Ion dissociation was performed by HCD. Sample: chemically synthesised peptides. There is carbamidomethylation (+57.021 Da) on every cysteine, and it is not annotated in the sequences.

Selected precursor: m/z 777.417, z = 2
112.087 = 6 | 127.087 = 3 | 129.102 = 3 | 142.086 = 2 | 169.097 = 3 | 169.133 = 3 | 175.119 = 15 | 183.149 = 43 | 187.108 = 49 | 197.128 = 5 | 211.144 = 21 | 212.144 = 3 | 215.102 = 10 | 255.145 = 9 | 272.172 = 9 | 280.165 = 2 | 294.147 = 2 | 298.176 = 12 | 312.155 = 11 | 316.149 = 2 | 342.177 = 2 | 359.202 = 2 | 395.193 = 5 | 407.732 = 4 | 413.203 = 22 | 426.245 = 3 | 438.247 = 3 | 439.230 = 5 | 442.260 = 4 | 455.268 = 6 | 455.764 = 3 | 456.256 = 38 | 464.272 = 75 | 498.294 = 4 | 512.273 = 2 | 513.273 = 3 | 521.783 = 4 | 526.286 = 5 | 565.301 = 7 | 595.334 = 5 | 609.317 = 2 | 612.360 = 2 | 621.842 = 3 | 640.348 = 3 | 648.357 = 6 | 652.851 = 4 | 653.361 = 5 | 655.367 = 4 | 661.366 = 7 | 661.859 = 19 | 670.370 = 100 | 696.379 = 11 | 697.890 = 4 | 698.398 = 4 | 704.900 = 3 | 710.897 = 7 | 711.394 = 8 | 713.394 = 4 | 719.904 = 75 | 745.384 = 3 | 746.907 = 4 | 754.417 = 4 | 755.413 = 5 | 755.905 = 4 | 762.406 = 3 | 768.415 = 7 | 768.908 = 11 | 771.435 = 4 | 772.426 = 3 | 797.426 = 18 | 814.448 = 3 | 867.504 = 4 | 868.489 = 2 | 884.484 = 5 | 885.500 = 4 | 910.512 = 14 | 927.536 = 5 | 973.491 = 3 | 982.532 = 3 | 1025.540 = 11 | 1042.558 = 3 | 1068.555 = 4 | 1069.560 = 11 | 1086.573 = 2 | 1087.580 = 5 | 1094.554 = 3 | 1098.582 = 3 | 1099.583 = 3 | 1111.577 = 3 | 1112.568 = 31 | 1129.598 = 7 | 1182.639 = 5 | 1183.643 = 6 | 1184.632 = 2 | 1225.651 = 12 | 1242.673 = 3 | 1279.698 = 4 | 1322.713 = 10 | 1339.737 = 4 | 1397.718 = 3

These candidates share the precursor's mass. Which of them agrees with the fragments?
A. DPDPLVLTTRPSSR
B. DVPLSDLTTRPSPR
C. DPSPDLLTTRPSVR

Option B. Per candidate, the matched b and y ions number 2 for A, 23 for B and 2 for C.

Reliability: confident, 99%
Interpreted peaks: 112.087 -> R-NH3 immonium, 169.133 -> int VP-CO, 175.119 -> y_1, 183.149 -> int PL-CO, 187.108 -> a_2, 197.128 -> int VP, 211.144 -> int PL, 215.102 -> b_2, 255.145 -> y_2-NH3, 272.172 -> y_2, 280.165 -> int PLS-H2O, 294.147 -> b_3-H2O, 298.176 -> int PLS, 312.155 -> b_3, 316.149 -> int LSD, 342.177 -> y_3-NH3, 359.202 -> y_3, 407.732 -> y_7++, 413.203 -> int PLSD, 438.247 -> y_4-H2O, 439.230 -> y_4-NH3, 455.268 -> y_8-H2O++, 455.764 -> y_8-NH3++, 456.256 -> y_4, 464.272 -> y_8++, 512.273 -> b_5, 513.273 -> y_9-NH3++, 521.783 -> y_9++, 526.286 -> int PLSDL, 565.301 -> y_10++, 595.334 -> y_5-NH3, 612.360 -> y_5, 621.842 -> y_11++, 661.366 -> y_12-H2O++, 661.859 -> y_12-NH3++, 670.370 -> y_12++, 696.379 -> y_6-NH3, 710.897 -> y_13-H2O++, 711.394 -> y_13-NH3++, 713.394 -> y_6, 719.904 -> y_13++, 768.415 -> prec-H2O++, 768.908 -> prec-NH3++, 797.426 -> y_7-NH3, 814.448 -> y_7, 910.512 -> y_8-NH3, 927.536 -> y_8, 1025.540 -> y_9-NH3, 1042.558 -> y_9, 1098.582 -> b_10, 1099.583 -> b_10 isotope, 1111.577 -> y_10-H2O, 1112.568 -> y_10-NH3, 1129.598 -> y_10, 1225.651 -> y_11-NH3, 1242.673 -> y_11, 1322.713 -> y_12-NH3, 1339.737 -> y_12